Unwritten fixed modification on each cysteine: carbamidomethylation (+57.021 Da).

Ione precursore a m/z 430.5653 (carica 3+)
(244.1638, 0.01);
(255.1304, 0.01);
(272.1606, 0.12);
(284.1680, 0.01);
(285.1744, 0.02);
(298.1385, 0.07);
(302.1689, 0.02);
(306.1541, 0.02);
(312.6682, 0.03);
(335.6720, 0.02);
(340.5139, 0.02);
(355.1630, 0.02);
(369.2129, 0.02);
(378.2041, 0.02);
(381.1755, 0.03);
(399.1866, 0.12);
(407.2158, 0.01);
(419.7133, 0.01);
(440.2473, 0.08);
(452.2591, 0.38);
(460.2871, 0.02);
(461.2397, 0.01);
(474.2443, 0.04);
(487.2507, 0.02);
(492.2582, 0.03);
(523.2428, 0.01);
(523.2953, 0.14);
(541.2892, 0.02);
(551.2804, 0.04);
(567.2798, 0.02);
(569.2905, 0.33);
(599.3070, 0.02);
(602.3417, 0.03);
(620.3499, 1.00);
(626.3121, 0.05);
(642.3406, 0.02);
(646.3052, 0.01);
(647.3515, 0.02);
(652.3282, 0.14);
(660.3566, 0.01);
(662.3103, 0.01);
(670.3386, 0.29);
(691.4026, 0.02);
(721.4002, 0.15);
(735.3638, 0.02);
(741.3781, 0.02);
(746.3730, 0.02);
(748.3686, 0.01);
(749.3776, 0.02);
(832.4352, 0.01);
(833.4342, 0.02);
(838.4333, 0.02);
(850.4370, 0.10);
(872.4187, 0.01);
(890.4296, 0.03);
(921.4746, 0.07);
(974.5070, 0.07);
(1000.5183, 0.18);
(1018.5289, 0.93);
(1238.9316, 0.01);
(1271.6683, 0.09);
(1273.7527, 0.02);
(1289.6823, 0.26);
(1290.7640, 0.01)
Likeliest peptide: unassigned

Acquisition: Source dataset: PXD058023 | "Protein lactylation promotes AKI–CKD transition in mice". Material from Mus musculus was analysed. Sample details: material: kidney. Digestion was done with trypsin. Instrument = timsTOF Pro. Fragments with a clear isotope pattern were recalculated as singly charged ions.